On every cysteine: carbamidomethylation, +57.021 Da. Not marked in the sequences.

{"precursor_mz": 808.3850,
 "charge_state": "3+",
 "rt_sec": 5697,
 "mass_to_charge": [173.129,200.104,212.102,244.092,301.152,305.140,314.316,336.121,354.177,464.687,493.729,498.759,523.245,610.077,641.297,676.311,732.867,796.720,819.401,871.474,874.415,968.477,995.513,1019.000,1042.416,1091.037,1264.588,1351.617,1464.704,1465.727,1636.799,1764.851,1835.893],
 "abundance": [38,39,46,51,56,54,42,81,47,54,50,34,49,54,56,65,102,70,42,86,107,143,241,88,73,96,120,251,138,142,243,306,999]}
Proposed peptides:
  AGDGSTVAQTALSYDDYRYLEK 0.90
Precursor mass error: +1.8 ppm
Share of listed intensity explained: 68%
Bonds covered: 8 of 21
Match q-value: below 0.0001
Precursor neutral mass: 2422.133 Da
Residues whose order the peaks leave open: A1-D3, G4-V7, T10-A11, Y14-D16, Y17-K22
Peaks accounted for:
ion	m/z
internal-AQ	200.104
b3	244.092
internal-AQT	301.152
b8-H2O	641.297
y10²⁺	676.311
y11²⁺	732.867
y6	871.474
y14-NH3²⁺	874.415
y7-H2O	968.477
y9	1264.588
y10	1351.617
y11	1464.704
y13	1636.799
y14	1764.851
y15	1835.893

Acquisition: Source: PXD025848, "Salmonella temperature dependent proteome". The analysed material came from Salmonella enterica subsp. enterica serovar Typhimurium str. 14028S. Recorded for this sample: strain: 14028s (NCTC 12023); genotype: wild type; material: whole cell lysate; treatment: growth temperature 20 °C; medium: LB medium. The peptides come from proteins digested with trypsin. Acquisition was done on Q Exactive.